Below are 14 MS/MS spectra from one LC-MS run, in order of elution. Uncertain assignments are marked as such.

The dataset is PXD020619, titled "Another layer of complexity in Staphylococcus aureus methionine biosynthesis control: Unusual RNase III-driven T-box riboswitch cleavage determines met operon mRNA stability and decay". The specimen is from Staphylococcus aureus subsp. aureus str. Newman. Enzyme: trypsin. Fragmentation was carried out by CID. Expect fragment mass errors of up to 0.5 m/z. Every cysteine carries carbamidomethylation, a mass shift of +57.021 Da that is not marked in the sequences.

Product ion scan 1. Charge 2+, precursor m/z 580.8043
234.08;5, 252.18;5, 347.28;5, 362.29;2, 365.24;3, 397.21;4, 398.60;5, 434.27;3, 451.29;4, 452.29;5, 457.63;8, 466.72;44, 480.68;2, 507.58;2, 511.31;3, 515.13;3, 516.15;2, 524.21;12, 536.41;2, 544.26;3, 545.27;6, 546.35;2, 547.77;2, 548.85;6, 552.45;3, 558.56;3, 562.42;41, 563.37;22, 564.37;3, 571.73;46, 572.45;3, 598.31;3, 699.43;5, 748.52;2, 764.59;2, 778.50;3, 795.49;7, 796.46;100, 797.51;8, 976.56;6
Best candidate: IDK(+8)PTSNPDR(+10)
Chance of being right: 0.99
Mass error: -1.0 ppm
Explained intensity: 62%
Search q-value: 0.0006
Protein's organism: Staphylococcus aureus
Annotation: 347.28 = b3-H2O, 365.24 = b3, 397.21 = y3, 434.27 = a4, 466.72 = y8 2+, 511.31 = y4, 524.21 = y9 2+, 571.73 = parent-H2O 2+, 598.31 = y5, 699.43 = y6, 764.59 = b7, 778.50 = y7-H2O, 796.46 = y7, 797.51 = y7 iso1, 976.56 = b9

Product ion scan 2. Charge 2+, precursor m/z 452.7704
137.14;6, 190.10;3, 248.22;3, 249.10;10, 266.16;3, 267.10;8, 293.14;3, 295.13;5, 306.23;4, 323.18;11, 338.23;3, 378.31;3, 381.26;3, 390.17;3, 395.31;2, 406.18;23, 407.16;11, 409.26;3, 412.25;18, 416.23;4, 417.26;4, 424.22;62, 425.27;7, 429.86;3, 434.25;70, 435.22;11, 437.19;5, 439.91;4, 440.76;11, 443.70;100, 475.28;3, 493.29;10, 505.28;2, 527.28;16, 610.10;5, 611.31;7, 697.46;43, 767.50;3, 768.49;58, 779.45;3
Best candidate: K(+8)AGIDINR(+10)
Chance of being right: 0.98
Mass error: +0.6 ppm
Explained intensity: 46%
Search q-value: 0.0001
Protein's organism: Staphylococcus aureus
Annotation: 190.10 = b2-H2O, 248.22 = b3-NH3, 378.31 = b4, 395.31 = y3-NH3, 412.25 = y3, 443.70 = parent-H2O 2+, 475.28 = b5-H2O, 493.29 = b5, 527.28 = y4, 697.46 = y6, 768.49 = y7

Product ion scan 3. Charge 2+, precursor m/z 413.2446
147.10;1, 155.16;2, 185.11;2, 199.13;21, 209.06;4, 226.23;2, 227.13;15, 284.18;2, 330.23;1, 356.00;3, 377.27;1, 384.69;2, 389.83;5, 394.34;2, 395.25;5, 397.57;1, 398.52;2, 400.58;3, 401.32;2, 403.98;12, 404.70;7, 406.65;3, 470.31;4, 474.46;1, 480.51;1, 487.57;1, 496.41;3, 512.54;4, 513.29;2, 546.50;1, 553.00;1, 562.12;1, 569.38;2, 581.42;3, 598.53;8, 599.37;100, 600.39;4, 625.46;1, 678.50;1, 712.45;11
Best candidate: IIESVEK(+8)
Chance of being right: 0.99
Mass error: +1.4 ppm
Explained intensity: 71%
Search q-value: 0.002
Protein's organism: Staphylococcus aureus
Annotation: 155.16 = y1, 199.13 = a2, 209.06 = b2-H2O, 227.13 = b2, 403.98 = parent-H2O 2+, 470.31 = y4, 581.42 = y5-H2O, 599.37 = y5, 600.39 = y5 iso1, 712.45 = y6

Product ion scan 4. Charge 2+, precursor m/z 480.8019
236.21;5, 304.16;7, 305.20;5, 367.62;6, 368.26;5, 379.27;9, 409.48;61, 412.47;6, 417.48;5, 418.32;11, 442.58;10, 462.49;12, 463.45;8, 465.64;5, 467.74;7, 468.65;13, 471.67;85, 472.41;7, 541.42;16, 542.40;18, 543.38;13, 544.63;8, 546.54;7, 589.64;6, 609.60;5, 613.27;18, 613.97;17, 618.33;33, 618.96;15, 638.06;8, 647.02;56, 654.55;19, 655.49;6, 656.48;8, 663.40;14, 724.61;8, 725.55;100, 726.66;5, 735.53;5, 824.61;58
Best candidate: K(+8)VAIENLR(+10)
Chance of being right: 0.99
Mass error: +1.0 ppm
Explained intensity: 45%
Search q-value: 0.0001
Protein's organism: Staphylococcus aureus
Annotation: 236.21 = b2, 412.47 = y3, 471.67 = parent-H2O 2+, 541.42 = y4, 654.55 = y5, 655.49 = y5 iso1, 663.40 = b6, 725.55 = y6, 726.66 = y6 iso1, 824.61 = y7

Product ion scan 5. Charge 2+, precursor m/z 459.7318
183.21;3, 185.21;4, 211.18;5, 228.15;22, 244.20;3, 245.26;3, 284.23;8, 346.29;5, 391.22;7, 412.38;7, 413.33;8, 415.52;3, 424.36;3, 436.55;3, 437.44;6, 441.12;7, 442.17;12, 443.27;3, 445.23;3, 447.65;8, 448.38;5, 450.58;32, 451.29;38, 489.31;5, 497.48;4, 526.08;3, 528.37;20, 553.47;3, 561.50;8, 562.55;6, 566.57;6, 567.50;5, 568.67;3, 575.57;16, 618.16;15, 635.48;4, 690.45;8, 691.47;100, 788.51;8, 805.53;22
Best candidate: INYDEVR(+10)
Chance of being right: 0.99
Mass error: +0.9 ppm
Explained intensity: 61%
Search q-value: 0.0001
Protein's organism: Staphylococcus aureus
Annotation: 185.21 = y1, 211.18 = b2-NH3, 228.15 = b2, 284.23 = y2, 346.29 = y5 2+, 391.22 = b3, 413.33 = y3, 450.58 = parent-H2O 2+, 489.31 = b4-NH3, 528.37 = y4, 618.16 = b5-NH3, 635.48 = b5, 691.47 = y5, 788.51 = y6-NH3, 805.53 = y6

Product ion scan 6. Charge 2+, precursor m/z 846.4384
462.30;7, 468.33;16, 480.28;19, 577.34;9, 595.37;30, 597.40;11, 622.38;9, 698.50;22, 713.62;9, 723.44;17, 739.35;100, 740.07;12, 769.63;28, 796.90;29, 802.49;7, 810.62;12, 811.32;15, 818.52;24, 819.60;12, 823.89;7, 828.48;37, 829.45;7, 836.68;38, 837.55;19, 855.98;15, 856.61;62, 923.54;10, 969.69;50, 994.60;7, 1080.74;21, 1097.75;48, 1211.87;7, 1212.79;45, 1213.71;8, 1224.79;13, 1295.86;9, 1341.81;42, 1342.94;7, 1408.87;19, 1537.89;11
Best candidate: VDK(+8)EDQISATEAIEK(+8)
Chance of being right: 0.99
Mass error: +1.6 ppm
Explained intensity: 79%
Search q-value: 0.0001
Protein's organism: Staphylococcus aureus
Annotation: 462.30 = b4-H2O, 468.33 = y4, 480.28 = b4, 577.34 = b5-H2O, 595.37 = b5, 597.40 = y5, 698.50 = y6, 723.44 = b6, 739.35 = y13 2+, 769.63 = y7, 818.52 = b7-H2O, 819.60 = b7-H2O iso1, 836.68 = b7, 856.61 = y8, 923.54 = b8, 969.69 = y9, 994.60 = b9, 1080.74 = y10-NH3, 1097.75 = y10, 1212.79 = y11, 1213.71 = y11 iso1, 1224.79 = b11, 1295.86 = b12, 1341.81 = y12, 1342.94 = y12 iso1, 1408.87 = b13, 1537.89 = b14

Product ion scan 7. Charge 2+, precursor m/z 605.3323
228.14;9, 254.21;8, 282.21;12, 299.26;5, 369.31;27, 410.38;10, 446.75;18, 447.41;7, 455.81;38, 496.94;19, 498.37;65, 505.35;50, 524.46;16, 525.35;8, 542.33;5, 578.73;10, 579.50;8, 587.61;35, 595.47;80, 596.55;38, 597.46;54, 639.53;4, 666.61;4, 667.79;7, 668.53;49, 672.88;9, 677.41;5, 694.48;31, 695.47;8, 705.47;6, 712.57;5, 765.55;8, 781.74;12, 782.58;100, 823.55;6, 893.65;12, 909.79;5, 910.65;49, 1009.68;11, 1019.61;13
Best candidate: EAVQNAVETLK(+8)
Chance of being right: 0.99
Mass error: +0.7 ppm
Explained intensity: 73%
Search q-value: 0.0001
Protein's organism: Staphylococcus aureus
Annotation: 282.21 = b3-H2O, 299.26 = y5 2+, 369.31 = y3, 410.38 = b4-H2O, 455.81 = y8 2+, 498.37 = y4, 505.35 = y9 2+, 524.46 = b5-H2O, 542.33 = b5, 595.47 = b6-H2O, 597.46 = y5, 668.53 = y6, 694.48 = b7-H2O, 712.57 = b7, 765.55 = y7-NH3, 782.58 = y7, 823.55 = b8-H2O, 893.65 = y8-NH3, 910.65 = y8, 1009.68 = y9

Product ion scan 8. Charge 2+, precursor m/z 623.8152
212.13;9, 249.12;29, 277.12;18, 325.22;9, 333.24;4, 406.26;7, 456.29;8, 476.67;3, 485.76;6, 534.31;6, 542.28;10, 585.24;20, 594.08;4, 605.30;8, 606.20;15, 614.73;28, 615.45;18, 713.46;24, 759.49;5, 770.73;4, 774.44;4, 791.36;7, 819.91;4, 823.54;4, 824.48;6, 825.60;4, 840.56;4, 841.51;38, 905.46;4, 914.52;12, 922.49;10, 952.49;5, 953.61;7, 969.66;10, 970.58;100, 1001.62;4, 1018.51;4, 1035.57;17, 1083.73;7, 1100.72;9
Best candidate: YLEQQEMLGK(+8)
Chance of being right: 0.99
Mass error: +0.3 ppm
Explained intensity: 79%
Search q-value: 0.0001
Protein's organism: Staphylococcus aureus
Annotation: 212.13 = y2, 249.12 = a2, 277.12 = b2, 325.22 = y3, 406.26 = b3, 456.29 = y4, 485.76 = y8 2+, 534.31 = b4, 542.28 = y9 2+, 585.24 = y5, 614.73 = parent-H2O 2+, 713.46 = y6, 774.44 = b6-NH3, 791.36 = b6, 823.54 = y7-H2O, 824.48 = y7-NH3, 825.60 = y7-NH3 iso1, 841.51 = y7, 905.46 = b7-NH3, 922.49 = b7, 952.49 = y8-H2O, 953.61 = y8-NH3, 970.58 = y8, 1018.51 = b8-NH3, 1035.57 = b8, 1083.73 = y9

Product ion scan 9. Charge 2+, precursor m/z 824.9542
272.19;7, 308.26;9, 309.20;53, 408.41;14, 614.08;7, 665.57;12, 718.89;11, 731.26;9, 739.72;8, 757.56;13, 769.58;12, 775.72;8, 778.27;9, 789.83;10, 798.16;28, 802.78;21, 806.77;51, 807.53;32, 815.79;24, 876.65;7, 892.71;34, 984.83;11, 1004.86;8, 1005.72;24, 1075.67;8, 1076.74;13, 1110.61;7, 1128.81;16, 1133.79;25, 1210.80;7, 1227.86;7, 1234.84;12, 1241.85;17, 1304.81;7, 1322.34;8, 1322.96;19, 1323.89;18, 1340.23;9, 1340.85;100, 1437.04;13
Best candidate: VIDSTGALNLQEVPGK(+8)
Chance of being right: 0.99
Mass error: +0.9 ppm
Explained intensity: 57%
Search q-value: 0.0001
Annotation: 309.20 = y3, 408.41 = y4, 665.57 = y6, 718.89 = y14 2+, 739.72 = b8-H2O, 757.56 = b8, 775.72 = y15 2+, 892.71 = y8, 1005.72 = y9, 1076.74 = y10, 1133.79 = y11, 1234.84 = y12, 1241.85 = b12, 1304.81 = y13-NH3, 1322.96 = b13-H2O, 1323.89 = b13-H2O iso1, 1340.85 = b13, 1437.04 = y14

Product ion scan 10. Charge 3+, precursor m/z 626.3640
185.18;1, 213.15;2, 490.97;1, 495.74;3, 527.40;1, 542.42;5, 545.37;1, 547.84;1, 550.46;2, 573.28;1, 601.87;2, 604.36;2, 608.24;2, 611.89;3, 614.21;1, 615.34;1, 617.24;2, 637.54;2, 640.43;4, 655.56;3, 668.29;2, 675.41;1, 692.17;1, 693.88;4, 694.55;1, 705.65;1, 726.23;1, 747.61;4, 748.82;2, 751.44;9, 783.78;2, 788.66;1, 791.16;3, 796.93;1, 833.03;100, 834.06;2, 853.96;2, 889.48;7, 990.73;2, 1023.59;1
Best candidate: VLYDLAIVPTK(+8)EPFQK(+8)
Chance of being right: 0.99
Mass error: +1.1 ppm
Explained intensity: 66%
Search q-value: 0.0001
Protein's organism: Staphylococcus aureus
Annotation: 213.15 = b2, 601.87 = y10 2+, 637.54 = y11 2+, 693.88 = y12 2+, 751.44 = y13 2+, 833.03 = y14 2+, 889.48 = y15 2+

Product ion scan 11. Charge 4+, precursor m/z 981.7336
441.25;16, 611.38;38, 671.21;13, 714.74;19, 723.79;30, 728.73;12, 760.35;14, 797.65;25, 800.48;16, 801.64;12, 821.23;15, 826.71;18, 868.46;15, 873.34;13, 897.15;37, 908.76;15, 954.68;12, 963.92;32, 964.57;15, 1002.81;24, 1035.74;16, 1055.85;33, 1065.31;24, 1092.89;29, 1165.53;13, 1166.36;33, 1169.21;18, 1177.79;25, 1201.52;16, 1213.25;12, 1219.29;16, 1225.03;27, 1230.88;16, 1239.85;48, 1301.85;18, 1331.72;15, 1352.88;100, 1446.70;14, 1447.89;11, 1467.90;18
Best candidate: SQDVNELSK(+8)QPTPDK(+8)AEDNAFFPSPYSLSQYTAPK(+8)
Chance of being right: 0.90
Mass error: +2.3 ppm
Explained intensity: 37%
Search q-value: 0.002
Protein's organism: Staphylococcus aureus
Annotation: 723.79 = y13 2+, 728.73 = b20 3+, 797.65 = y14 2+, 873.34 = b8, 954.68 = y17-H2O 2+, 963.92 = y17 2+, 1092.89 = b20 2+, 1165.53 = y10, 1166.36 = b21 2+, 1201.52 = b32 3+, 1225.03 = b33 3+, 1239.85 = b22 2+, 1331.72 = b24 2+ or y12-H2O, 1446.70 = y13, 1447.89 = y13 iso1

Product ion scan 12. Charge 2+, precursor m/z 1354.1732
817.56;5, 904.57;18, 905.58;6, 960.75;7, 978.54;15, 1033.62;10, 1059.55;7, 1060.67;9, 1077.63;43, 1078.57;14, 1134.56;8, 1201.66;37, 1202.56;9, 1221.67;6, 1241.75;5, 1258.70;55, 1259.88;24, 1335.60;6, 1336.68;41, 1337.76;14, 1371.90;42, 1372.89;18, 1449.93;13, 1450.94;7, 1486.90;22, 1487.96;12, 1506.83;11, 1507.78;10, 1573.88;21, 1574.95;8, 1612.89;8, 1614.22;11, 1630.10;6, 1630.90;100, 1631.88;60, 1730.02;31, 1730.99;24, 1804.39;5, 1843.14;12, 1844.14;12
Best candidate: YK(+8)ADESYLVGSDLGPAESYLNIER(+10)
Chance of being right: 0.90
Mass error: +6.5 ppm
Explained intensity: 96%
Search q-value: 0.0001
Protein's organism: Staphylococcus aureus
Annotation: 817.56 = y6, 904.57 = y7, 905.58 = y7 iso1, 960.75 = b8-H2O, 978.54 = b8, 1033.62 = y8, 1059.55 = b9-H2O, 1060.67 = b9-NH3, 1077.63 = b9, 1078.57 = b9 iso1, 1134.56 = b10, 1201.66 = y10, 1202.56 = y10 iso1, 1221.67 = b11, 1241.75 = y11-NH3, 1258.70 = y11, 1259.88 = y11 iso1, 1336.68 = b12, 1337.76 = b12 iso1, 1371.90 = y12, 1372.89 = y12 iso1, 1449.93 = b13, 1450.94 = b13 iso1, 1486.90 = y13, 1487.96 = y13 iso1, 1506.83 = b14, 1507.78 = b14 iso1, 1573.88 = y14, 1574.95 = y14 iso1, 1612.89 = y15-H2O, 1630.90 = y15, 1631.88 = y15 iso1, 1730.02 = y16, 1730.99 = y16 iso1, 1843.14 = y17, 1844.14 = y17 iso1

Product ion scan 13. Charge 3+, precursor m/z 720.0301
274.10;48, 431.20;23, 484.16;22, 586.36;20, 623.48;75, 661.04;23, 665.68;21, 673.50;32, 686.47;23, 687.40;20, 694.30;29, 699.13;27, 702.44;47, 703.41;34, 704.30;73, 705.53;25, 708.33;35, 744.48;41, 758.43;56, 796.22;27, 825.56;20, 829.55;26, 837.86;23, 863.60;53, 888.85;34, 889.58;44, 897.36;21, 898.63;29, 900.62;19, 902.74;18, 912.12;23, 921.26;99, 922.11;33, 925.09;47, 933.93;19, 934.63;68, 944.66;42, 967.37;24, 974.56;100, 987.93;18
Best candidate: FGIPSYYVIASSEASSNLSR(+10)
Chance of being right: 0.45
Annotation: 484.16 = b5-H2O, 586.36 = y5, 673.50 = y6, 699.13 = b13-H2O 2+, 708.33 = b13 2+, 744.48 = y7, 912.12 = y17-H2O 2+, 921.26 = y17 2+, 987.93 = b19 2+

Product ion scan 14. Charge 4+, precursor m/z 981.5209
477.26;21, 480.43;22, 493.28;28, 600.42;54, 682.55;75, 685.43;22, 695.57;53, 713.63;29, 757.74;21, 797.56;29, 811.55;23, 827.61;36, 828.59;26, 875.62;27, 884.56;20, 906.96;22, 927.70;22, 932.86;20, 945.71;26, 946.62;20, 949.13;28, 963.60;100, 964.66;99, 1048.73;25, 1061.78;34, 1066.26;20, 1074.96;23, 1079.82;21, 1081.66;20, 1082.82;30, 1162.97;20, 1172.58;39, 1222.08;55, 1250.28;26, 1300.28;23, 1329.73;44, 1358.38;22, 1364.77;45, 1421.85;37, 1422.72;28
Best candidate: VLSHILGVELPNPSMIDESVVIVGNDLTPSDTAQLNK(+8)
Chance of being right: 0.90
Mass error: +1.4 ppm
Explained intensity: 30%
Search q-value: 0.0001
Annotation: 682.55 = y6, 685.43 = b13 2+, 797.56 = y7, 884.56 = y8, 1061.78 = b10, 1066.26 = b20 2+, 1082.82 = y10, 1172.58 = b22 2+, 1222.08 = b23 2+, 1250.28 = b24 2+, 1364.77 = b26 2+